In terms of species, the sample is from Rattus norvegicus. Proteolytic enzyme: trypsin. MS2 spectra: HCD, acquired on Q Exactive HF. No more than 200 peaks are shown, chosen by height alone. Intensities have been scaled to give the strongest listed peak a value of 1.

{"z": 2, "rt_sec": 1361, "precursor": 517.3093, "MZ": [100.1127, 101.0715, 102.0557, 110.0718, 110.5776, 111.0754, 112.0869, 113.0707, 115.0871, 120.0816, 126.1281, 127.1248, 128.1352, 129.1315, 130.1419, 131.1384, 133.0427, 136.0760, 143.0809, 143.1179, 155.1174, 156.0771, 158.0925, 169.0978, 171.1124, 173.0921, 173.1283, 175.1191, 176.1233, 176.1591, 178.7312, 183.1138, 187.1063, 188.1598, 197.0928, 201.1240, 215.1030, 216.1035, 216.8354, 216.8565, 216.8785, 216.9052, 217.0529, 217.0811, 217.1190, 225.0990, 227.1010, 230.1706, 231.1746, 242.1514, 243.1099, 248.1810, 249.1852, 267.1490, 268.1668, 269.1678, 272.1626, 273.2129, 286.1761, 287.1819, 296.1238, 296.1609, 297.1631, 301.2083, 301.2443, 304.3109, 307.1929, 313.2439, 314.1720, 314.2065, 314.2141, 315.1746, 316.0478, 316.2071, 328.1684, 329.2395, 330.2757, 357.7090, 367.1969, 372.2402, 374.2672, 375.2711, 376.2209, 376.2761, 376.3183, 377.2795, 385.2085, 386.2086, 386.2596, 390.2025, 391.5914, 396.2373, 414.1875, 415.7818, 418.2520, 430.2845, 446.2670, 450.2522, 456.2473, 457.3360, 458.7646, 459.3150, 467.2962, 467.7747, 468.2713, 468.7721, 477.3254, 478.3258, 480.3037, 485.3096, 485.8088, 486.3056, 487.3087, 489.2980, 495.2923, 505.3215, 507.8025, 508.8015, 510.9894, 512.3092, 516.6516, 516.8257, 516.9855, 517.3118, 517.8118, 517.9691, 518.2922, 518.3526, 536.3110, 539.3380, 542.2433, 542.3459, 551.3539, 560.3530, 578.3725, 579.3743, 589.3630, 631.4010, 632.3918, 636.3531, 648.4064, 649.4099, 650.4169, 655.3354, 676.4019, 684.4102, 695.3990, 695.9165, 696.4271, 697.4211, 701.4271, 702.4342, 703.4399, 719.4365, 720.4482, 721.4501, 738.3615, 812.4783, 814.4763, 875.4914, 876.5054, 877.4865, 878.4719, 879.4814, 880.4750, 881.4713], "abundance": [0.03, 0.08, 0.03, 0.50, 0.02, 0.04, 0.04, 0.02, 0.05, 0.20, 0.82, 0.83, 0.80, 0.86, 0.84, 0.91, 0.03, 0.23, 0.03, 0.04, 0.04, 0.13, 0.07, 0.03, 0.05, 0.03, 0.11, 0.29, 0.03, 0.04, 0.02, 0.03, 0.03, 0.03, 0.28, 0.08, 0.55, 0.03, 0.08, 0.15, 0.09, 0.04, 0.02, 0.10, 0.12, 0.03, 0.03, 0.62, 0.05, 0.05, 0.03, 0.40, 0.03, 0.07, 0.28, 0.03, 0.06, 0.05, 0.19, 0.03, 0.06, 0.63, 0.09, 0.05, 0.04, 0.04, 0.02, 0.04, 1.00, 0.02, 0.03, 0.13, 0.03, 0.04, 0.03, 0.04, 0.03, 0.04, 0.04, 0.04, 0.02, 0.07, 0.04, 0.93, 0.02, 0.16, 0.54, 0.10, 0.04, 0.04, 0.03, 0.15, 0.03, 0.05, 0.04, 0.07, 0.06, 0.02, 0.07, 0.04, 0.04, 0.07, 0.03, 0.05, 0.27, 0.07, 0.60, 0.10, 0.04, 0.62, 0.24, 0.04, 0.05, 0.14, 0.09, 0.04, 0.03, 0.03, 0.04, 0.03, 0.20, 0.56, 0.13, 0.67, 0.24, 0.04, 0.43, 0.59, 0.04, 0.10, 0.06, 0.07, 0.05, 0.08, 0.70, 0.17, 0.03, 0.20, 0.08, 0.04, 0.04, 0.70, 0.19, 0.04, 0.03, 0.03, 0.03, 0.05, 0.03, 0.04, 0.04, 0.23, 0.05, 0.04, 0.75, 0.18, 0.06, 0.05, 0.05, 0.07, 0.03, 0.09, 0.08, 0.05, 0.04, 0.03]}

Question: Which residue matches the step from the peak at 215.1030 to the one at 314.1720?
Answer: The peaks are 99.0690 apart, matching valine (V) with residue mass 99.0684.

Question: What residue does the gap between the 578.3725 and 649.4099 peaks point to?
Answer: Observed difference: 71.0374. Matching residue: alanine (A). Residue mass: 71.0371.

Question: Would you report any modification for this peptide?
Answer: Yes, record acetylation on the N-terminus and a TMT 6/10/11-plex tag on K8.

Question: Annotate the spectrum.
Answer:
| m/z | ion |
|---|---|
| 115.0871 | int AA-CO |
| 126.1281 | reporter ion |
| 127.1248 | reporter ion |
| 128.1352 | reporter ion |
| 129.1315 | reporter ion |
| 130.1419 | reporter ion |
| 131.1384 | reporter ion |
| 143.0809 | int AA |
| 143.1179 | int VA-CO |
| 171.1124 | int VA |
| 173.0921 | int AT |
| 173.1283 | int TV-CO |
| 183.1138 | int TV-H2O |
| 187.1063 | a2 |
| 197.0928 | b2-H2O |
| 201.1240 | int TV |
| 215.1030 | b2 |
| 230.1706 | cleaved tag |
| 231.1746 | cleaved tag M+1 |
| 242.1514 | int VAA |
| 272.1626 | int TVA |
| 286.1761 | a3 |
| 287.1819 | a3 M+1 |
| 296.1609 | b3-H2O |
| 297.1631 | b3-H2O M+1 |
| 314.1720 | b3 |
| 315.1746 | b3 M+1 |
| 316.2071 | y4-H2O^2+ |
| 367.1969 | b4-H2O |
| 376.2761 | y1 |
| 377.2795 | y1 M+1 |
| 385.2085 | b4 |
| 386.2086 | b4 M+1 |
| 456.2473 | b5 |
| 459.3150 | y2-H2O |
| 477.3254 | y2 |
| 478.3258 | y2 M+1 |
| 517.3118 | p^2+ |
| 517.8118 | p^2+ M+1 |
| 578.3725 | y3 |
| 579.3743 | y3 M+1 |
| 631.4010 | y4-H2O |
| 649.4099 | y4 |
| 650.4169 | y4 M+1 |
| 702.4342 | y5-H2O |
| 703.4399 | y5-H2O M+1 |
| 720.4482 | y5 |
| 721.4501 | y5 M+1 |

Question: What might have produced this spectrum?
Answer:
1. (ac)-ATVAATTK(tmt): high

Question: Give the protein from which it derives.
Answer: RuvB-like helicase (Ruvbl2, Q4QQS4), residues 2 to 9.